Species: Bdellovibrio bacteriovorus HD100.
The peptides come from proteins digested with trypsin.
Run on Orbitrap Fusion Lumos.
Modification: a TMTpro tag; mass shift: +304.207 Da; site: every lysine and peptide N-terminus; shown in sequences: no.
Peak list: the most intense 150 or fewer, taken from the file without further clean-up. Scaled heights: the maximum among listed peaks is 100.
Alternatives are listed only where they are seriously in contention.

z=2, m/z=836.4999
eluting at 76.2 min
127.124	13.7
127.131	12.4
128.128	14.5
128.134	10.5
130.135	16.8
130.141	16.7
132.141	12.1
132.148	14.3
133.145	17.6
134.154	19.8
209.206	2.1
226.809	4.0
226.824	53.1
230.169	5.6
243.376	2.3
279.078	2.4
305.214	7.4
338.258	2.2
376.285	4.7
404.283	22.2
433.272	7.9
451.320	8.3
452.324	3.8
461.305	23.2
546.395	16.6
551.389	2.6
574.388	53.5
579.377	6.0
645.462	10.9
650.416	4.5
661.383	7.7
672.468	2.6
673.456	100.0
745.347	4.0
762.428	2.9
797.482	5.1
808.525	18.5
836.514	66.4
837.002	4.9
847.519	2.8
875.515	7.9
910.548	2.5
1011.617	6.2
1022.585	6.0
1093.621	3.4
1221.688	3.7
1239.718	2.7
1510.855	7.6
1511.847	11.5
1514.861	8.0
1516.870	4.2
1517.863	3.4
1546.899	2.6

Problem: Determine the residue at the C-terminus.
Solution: Lysine, i.e. K.

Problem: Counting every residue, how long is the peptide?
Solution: Its length is 9 residues.

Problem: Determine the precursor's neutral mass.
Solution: M = (m/z − 1.00728) × 2 = 1670.985 Da.

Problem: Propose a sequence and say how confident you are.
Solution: QLDTLFAQK
How sure: firm
Other candidates: none

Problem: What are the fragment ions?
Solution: {"451.320": "y1", "579.377": "y2", "650.416": "y3", "797.482": "y4", "1011.617": "y6", "1239.718": "y8", "433.272": "b1", "661.383": "b3", "762.428": "b4", "875.515": "b5", "1022.585": "b6", "1093.621": "b7", "1221.688": "b8", "847.519": "a5", "305.214": "intact tag", "127.124": "reporter ion", "127.131": "reporter ion", "128.128": "reporter ion", "128.134": "reporter ion", "130.135": "reporter ion", "130.141": "reporter ion", "132.141": "reporter ion", "132.148": "reporter ion", "133.145": "reporter ion", "134.154": "reporter ion", "452.324": "y1 M+1"}

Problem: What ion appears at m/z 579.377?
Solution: It is y2 at m/z 579.377: the last 2 residues (QK), charge 1+.

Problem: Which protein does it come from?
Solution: histidine kinase (Bd3126, Q6MIM8), residues 412 to 420.